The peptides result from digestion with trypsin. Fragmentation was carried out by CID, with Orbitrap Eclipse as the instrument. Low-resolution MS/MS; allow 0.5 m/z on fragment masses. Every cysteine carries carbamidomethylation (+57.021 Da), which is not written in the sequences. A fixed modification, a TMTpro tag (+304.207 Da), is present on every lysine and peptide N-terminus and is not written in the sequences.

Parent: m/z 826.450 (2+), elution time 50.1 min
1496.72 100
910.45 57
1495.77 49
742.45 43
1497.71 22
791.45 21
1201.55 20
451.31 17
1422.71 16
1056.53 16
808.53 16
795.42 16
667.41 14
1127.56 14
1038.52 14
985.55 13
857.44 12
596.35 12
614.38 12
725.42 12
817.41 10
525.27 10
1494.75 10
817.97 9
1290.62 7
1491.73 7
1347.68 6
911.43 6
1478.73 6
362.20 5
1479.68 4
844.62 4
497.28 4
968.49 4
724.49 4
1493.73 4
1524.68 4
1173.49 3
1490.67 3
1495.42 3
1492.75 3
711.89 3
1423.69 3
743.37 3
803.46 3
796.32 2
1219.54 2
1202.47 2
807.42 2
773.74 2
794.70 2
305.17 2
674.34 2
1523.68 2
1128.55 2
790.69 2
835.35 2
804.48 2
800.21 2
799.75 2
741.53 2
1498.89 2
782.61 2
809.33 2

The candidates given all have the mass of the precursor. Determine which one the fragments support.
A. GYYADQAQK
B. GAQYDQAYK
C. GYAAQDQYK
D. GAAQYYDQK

Pick C, GYAAQDQYK.

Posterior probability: 0.99
Peak identities:
b1	362.20
y1	451.31
a2	497.28
b2	525.27
b3	596.35
y2	614.38
b4	667.41
y3-H2O	724.49
y3-NH3	725.42
y3	742.45
y3 M+1	743.37
b5	795.42
b5 M+1	796.32
precursor-H2O++	817.41
y4	857.44
b6	910.45
b6 M+1	911.43
y5-NH3	968.49
y5	985.55
b7	1038.52
y6	1056.53
y7	1127.56
y7 M+1	1128.55
a8	1173.49
b8	1201.55
b8 M+1	1202.47
y8	1290.62